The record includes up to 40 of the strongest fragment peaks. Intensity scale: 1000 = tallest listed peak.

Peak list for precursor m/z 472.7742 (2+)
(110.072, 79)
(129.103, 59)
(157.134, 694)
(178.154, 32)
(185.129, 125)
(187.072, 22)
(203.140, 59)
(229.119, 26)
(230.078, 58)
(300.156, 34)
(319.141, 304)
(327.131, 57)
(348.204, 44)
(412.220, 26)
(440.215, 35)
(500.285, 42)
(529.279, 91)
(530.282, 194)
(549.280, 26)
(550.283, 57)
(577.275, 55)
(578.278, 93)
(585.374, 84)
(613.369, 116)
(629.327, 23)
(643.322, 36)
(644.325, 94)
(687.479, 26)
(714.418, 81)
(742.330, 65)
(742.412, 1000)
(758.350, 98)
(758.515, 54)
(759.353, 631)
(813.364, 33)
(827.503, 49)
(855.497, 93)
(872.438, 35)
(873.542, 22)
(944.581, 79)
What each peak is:
203.140 → y2
500.285 → b4
613.369 → b5
742.412 → b6
855.497 → b7
585.374 → a5
714.418 → a6
827.503 → a7
Candidate: KNKELEIA
Conf.: low
Alternative assignments: TERLIEIA (very low)
More than one sequence is compatible with the scan.
Observed mass: 943.534 Da
Apparently also in the isolation window: AIDNPLHY/2 at m/z 471.74, with b2 185.129, b3 300.156, y2 319.141, y4 529.279, y5 643.322, y6 758.350

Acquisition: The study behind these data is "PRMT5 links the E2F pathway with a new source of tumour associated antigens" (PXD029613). Material from Homo sapiens was analysed. Sample conditions: strain: HCT116; material: colon cancer cells. The experiment did not involve protease digestion of the sample. Recorded on Orbitrap Fusion Lumos.